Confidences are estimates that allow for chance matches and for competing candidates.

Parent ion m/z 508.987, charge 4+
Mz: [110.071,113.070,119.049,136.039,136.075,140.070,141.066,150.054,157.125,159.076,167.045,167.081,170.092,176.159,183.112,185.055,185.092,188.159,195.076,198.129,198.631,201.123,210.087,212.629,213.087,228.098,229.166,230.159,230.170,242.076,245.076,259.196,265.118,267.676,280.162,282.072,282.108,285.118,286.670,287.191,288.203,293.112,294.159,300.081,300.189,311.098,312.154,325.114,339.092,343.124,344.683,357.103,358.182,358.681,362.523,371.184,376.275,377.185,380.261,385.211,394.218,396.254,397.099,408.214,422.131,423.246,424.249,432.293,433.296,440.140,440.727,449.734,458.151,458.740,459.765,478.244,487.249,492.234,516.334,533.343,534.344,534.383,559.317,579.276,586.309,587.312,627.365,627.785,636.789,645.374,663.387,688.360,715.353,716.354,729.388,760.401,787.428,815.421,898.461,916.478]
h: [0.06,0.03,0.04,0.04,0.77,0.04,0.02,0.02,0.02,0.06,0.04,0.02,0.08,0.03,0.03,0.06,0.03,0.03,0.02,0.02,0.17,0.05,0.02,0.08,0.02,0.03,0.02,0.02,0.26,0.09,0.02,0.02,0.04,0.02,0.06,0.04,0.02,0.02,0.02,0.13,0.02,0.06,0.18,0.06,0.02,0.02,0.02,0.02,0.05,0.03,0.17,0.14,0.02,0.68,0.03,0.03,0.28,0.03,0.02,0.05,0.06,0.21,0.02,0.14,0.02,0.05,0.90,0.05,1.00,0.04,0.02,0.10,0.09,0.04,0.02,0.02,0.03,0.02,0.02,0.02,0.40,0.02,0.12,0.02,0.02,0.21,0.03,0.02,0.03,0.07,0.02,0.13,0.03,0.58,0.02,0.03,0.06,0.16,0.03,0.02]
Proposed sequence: [TMT6plex]-GHYEVTGS[Phospho]DDETGK[TMT6plex]
Confidence: 70%
Runners-up: [TMT6plex]-GHYEVT[Phospho]GSDDETGK[TMT6plex] (confidence 25%)
Protein: Neuroblast differentiation-associated protein AHNAK (AHNAK, Q09666)
Protein's organism: Homo sapiens
Precursor neutral mass: 2031.919 Da
Fragment annotation, assuming the first: 110.071 [imm(H)], 136.075 [imm(Y)], 141.066 [internal TG-H2O], 159.076 [internal TG], 183.112 [internal VT-H2O], 201.123 [internal VT], 212.629 [b2^2], 230.170 [tag ion], 245.076 [internal DE], 259.196 [a1], 265.118 [internal YE-CO], 267.676 [y3^2], 287.191 [b1], 293.112 [internal YE], 294.159 [b3^2], 358.681 [b4^2], 376.275 [y1], 396.254 [a2], 408.214 [b5^2], 424.249 [b2], 433.296 [y2], 449.734 [b6-H2O^2], 458.740 [b6^2], 478.244 [b7-H2O^2], 487.249 [b7^2], 516.334 [y3-H2O], 534.344 [y3], 559.317 [a3], 579.276 [b9-H3PO4^2], 587.312 [b3], 636.789 [b10-H3PO4^2], 645.374 [y4-H2O], 663.387 [y4], 688.360 [a4], 716.354 [b4], 760.401 [y5-H2O], 787.428 [a5], 815.421 [b5], 898.461 [b6-H2O], 916.478 [b6]

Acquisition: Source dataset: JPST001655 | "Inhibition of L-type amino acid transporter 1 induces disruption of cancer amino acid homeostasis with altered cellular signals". Species sampled: Homo sapiens. Sample conditions: material: biliary tract cancer cells; strain: KKU-055; time: 30 min; extract: Fe(III)-IMAC phosphopeptide enrichment. Proteins were cut into peptides with trypsin. MS used: Q Exactive.